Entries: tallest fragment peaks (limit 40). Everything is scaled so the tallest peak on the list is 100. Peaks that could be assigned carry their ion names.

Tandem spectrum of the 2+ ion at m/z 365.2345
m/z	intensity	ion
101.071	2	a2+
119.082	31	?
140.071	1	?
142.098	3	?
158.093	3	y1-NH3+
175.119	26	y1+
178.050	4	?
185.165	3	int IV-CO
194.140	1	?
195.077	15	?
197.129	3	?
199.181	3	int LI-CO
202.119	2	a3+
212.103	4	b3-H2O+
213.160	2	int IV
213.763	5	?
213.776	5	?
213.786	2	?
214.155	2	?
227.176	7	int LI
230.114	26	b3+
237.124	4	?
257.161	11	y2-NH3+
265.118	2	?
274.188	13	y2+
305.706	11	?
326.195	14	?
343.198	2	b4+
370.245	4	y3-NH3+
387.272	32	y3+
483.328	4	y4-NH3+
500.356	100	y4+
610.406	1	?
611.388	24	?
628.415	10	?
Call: GATLIVR
Probability correct: 0.50
Other possibilities: GTAILVR, 0.45
Different peptides fit this precursor.
Observed mass: 728.454 Da

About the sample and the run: Conditions of this sample: material: SDS-PAGE gel band of immunoprecipitate; treatment: immunoprecipitation with monoclonal antibody; extract: antibody pull-down, in-gel digest. Peptides were produced with trypsin as the protease. Fragmentation | HCD.